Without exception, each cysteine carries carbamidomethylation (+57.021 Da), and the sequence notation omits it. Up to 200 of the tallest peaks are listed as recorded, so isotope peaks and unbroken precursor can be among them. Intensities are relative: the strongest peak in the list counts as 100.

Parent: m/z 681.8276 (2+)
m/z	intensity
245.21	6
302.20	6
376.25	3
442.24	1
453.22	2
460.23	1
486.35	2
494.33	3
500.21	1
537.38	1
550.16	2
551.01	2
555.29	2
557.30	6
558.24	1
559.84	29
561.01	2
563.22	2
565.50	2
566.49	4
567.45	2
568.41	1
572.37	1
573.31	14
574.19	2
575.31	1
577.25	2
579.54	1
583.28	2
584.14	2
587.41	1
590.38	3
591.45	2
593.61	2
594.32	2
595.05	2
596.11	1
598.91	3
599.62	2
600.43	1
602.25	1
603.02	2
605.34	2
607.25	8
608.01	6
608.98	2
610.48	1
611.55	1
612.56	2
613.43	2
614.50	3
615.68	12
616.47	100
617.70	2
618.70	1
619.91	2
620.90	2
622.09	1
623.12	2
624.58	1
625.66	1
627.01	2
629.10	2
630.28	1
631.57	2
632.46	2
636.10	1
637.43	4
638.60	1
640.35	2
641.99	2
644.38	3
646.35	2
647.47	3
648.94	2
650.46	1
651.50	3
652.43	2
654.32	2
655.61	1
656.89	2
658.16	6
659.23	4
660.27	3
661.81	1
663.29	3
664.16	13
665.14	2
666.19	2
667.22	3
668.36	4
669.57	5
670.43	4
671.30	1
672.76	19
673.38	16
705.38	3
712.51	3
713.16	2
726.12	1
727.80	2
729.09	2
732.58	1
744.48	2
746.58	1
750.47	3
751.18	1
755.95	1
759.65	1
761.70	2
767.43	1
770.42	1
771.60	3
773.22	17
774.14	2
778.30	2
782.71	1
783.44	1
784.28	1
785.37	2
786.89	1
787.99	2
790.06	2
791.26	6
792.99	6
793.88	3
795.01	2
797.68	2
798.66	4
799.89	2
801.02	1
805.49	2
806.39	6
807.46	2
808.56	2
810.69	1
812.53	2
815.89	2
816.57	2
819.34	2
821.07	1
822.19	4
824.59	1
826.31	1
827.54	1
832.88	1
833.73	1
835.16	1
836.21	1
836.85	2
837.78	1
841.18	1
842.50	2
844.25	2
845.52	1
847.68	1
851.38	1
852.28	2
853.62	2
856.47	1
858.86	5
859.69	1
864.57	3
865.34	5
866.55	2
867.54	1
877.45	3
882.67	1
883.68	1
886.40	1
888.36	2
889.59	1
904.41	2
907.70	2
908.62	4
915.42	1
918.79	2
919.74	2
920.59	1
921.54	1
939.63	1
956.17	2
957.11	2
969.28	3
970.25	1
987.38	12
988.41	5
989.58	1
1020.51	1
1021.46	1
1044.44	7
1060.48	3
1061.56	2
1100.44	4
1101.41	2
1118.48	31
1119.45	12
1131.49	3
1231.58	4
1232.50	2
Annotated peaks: y2 (245.21); y3 (376.25); y5 (590.38); y6 (705.38); y7 (806.39); y8 (877.45); b5 (557.30); b7 (773.22); b9 (987.38); b10 (1118.48); b11 (1231.58); y5-NH3 (573.31); b6-H2O (640.35); b10-H2O (1100.44); precursor-H2O²⁺ (672.76); b5 iso1 (558.24); y5-NH3 iso1 (574.19); b7 iso1 (774.14); y7 iso1 (807.46); b9 iso1 (988.41); b10 iso1 (1119.45); b11 iso1 (1232.50)
Top candidate: QEDLATDDVMLL (very high)
Cleavages seen: 7 of 11
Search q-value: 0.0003
Cleavage: one end was not made by the enzyme
Residues whose order the peaks leave open: Q1-L4, D8-V9

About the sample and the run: The sample under study is from Homo sapiens. Recorded for this sample: method: Orbitrap Fusion Lumos, chymotrypsin digest, CID. Cleaved with chymotrypsin. Fragmentation: CID. Fragments were measured at unit resolution, so match them within 0.5 m/z.